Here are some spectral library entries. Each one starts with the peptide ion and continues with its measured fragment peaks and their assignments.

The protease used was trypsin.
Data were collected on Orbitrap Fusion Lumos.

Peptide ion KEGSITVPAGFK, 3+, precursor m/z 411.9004
120.081	49	immonium F
129.102	76	y(1)-H2O+
130.086	25	y(1)-NH3+
136.076	94	?
147.113	53	y(1)+
169.097	20	?
173.129	17	?
175.119	68	?
187.144	62	?
221.129	76	?
226.119	39	int PAG
249.124	20	?
251.122	30	?
260.151	41	y(5)++
271.177	19	?
288.204	27	?
300.157	18	b(6)-NH3++
345.193	32	?
351.203	32	y(3)+
373.187	17	int PAGF
401.288	61	?
422.240	46	y(4)+
439.195	18	?
457.205	19	?
460.252	23	?
461.254	24	?
472.287	21	?
475.215	62	?
500.356	73	?
515.283	16	b(5)+
519.293	100	y(5)+
545.331	24	?
572.270	17	?
573.336	31	?
574.339	62	?
598.320	41	b(6)-H2O+
609.324	28	?
616.330	19	b(6)+
692.395	23	?
735.330	22	?
Match confidence: near certain

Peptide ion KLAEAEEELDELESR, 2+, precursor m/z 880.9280
147.112	21	?
155.081	10	?
155.118	11	?
157.133	11	?
173.092	12	int AE-CO
173.128	20	?
175.118	35	y(1)+
181.096	24	?
185.164	12	?
197.164	14	?
201.086	12	int AE
213.160	11	?
244.093	11	?
262.150	34	y(2)+
292.130	39	?
313.227	13	b(3)+
361.150	25	?
379.160	16	?
504.275	22	y(4)+
537.243	13	?
579.311	11	?
633.319	58	y(5)+
707.321	10	?
748.343	23	y(6)+
850.435	13	?
861.430	36	y(7)+
990.470	37	y(8)+
1101.507	11	y(9)-H2O+
1119.518	54	y(9)+
1128.525	12	?
1132.572	100	?
1175.251	10	?
1196.574	48	?
1248.558	50	y(10)+
1319.595	97	y(11)+
1405.689	25	?
1448.636	48	y(12)+
1519.672	96	y(13)+
1520.652	15	?
1632.758	48	y(14)+
Match confidence: near certain